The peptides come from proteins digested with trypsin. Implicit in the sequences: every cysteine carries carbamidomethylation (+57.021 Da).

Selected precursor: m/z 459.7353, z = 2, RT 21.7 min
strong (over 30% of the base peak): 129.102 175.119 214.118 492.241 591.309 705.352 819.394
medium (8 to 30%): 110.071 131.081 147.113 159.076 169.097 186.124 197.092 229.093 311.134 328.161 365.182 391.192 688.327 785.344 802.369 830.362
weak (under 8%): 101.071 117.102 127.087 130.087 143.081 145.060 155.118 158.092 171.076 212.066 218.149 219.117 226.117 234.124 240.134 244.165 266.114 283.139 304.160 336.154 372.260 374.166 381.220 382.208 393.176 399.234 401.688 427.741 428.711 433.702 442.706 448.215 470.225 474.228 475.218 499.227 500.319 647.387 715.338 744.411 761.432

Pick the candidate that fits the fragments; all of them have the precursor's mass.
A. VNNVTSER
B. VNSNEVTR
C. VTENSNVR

Option A.

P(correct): 99%
Interpreted peaks: y1 175.119, y2 304.160, y3 391.192, y4 492.241, y5 591.309, y6 705.352, y7 819.394, b2 214.118, b3 328.161, y1-17 158.092, y3-17 374.166, y4-18 474.228, y4-17 475.218, y6-17 688.327, y7-17 802.369, y7-17^2 401.688, b2-17 197.092, b3-17 311.134, a2 186.124, int NN 229.093